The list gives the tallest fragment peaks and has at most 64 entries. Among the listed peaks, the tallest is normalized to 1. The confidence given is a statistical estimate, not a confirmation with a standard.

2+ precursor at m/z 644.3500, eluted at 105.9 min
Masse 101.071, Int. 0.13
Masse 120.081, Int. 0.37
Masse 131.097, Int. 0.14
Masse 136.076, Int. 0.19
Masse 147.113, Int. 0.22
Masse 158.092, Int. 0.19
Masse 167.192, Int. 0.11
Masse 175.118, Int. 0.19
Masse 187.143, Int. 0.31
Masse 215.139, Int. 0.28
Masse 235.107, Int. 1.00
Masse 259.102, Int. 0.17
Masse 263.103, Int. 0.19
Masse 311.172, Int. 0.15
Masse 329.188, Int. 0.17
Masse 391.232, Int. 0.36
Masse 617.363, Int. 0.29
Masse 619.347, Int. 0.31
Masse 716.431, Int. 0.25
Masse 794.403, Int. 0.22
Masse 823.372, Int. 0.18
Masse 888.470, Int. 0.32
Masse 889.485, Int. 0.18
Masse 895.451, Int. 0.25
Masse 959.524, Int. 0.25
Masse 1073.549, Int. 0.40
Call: LTNAGDVLTVER [99%]
PTMs: none
Monoisotopic mass: 1286.6830 Da
Mass error: +1.9 ppm
Matched intensity: 41%
Bonds covered: 6 of 11
Protein: Large ribosomal subunit protein uL6c (LOC112288782, A9SYQ3)
Residues: 93-104
Neutral mass: 1286.685 Da
Stretches of unproven order: L1-T2, G5-D6, L8-E11
Annotation:
175.118 → y1 +R
617.363 → y5
716.431 → y6 +V
888.470 → y8 +GD
959.524 → y9 +A
1073.549 → y10 +N
215.139 → b2 +LT
329.188 → b3 +N
158.092 → y1-NH3
311.172 → b3-H2O
187.143 → a2

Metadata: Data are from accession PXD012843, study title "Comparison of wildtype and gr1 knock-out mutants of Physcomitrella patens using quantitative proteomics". Origin (species): Physcomitrium patens. Conditions of this sample: material: protonema; treatment: high light; time: 1 h; mixed genotypes: wild type background (plastid roGFP2 sensor line) and gr1 knockout. The digest was prepared with trypsin. The spectra come from Q Exactive, and fragmentation was by HCD.